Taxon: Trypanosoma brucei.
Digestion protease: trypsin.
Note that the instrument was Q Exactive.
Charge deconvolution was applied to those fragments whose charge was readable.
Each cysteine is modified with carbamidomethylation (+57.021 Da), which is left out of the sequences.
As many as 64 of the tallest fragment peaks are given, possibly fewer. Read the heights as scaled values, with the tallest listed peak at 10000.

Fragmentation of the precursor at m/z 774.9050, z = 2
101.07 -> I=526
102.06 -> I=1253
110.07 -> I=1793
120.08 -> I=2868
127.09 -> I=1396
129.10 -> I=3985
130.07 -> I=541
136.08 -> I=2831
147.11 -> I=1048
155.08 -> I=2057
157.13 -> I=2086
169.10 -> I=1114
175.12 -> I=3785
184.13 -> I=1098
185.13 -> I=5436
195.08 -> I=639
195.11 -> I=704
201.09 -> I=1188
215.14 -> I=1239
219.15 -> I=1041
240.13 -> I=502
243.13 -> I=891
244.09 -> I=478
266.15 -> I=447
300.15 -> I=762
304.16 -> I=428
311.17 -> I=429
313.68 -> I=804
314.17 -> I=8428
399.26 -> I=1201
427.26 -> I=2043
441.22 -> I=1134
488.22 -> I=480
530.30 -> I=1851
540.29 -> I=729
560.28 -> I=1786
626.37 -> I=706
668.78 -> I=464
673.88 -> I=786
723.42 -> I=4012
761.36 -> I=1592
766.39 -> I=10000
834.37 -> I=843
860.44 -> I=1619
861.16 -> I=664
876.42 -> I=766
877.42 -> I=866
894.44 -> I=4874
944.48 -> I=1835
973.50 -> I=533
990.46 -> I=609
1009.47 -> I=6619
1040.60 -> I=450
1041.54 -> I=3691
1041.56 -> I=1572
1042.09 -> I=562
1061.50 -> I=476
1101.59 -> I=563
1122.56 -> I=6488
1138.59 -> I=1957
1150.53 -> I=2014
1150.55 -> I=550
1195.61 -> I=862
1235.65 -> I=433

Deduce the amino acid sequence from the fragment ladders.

In neutral form, the 2+ precursor at m/z 774.9050 has a mass of 1547.795 Da.

Here is the y series, read from the C-terminus and starting from water plus a proton (19.018):
y1 175.12: +156.10 = R
y2 304.16: +129.04 = E
y3 441.22: +137.06 = H
y4 540.29: +99.07 = V
y6 766.39: +226.10 = a gap that fits E + P (order open)
y7 894.44: +128.05 = Q
y8 1009.47: +115.03 = D
y9 1122.56: +113.09 = L/I
y10 1235.65: +113.09 = L/I
MH+ exceeds the last y ion by 313.15, corresponding to a gap, left open

Starting from a proton (1.007), the b series reads from the N-terminus:
b2 185.13: +184.12 = a gap that fits A + L/I (order open)
b3 314.17: +129.04 = E
b4 427.26: +113.09 = L/I

The steps fix {184.12}ELLDQ{226.10}VHER, where a mass stands for residues that they leave open. L is written for L/I.

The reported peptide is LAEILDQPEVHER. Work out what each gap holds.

LA accounts for the 184.12 gap (calc. 184.121).
PE accounts for the 226.10 gap (calc. 226.095).
The peptide's calculated mass is 1547.794 Da.

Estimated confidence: 99%
Marked peaks: y6 766.39, b3 314.17, y8 1009.47, y9 1122.56, b2 185.13, y7 894.44, y1 175.12, a2 157.13, b4 427.26, immonium H 110.07, immonium E 102.06, EI-28 internal 215.14, a4 399.26, AE internal 201.09, y3 441.22, EI internal 243.13, y7-17 877.42, y4 540.29, immonium Q 101.07, DQ internal 244.09, y10 1235.65, y2 304.16